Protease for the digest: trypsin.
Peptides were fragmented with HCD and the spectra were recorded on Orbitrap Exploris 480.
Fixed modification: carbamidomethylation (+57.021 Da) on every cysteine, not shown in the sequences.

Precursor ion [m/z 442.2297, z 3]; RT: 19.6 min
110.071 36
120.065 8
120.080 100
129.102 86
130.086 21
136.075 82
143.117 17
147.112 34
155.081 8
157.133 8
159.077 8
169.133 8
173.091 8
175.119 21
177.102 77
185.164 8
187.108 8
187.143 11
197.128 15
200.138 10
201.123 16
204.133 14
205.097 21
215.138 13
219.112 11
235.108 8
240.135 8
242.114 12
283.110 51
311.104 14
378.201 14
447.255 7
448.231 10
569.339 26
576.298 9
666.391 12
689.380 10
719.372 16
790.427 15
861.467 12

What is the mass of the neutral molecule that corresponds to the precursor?
The expression (m/z − 1.00728) × 3 evaluates to 1323.667 Da.

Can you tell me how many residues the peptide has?
13 amino acid residues.

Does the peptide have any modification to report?
Negative.

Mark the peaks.
y1 +K	147.112
y2 +G	204.133
y4 +KD	447.255
y5 +E	576.298
y6 +L	689.380
y7 +T	790.427
y8 +A	861.467
b2 +GF	205.097
y1-H2O	129.102
y1-NH3	130.086
y2-NH3	187.108
a2	177.102
immonium F	120.080

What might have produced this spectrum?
{"GFASTATLEKDGK": "99%"}

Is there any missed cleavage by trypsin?
1; cleavage was missed after K10.

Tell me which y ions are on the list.
y1, y2, y4, y5, y6, y7 and y8.

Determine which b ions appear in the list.
b2.

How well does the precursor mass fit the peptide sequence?
Calculated m/z 442.2296 implies an error of +0.2 ppm.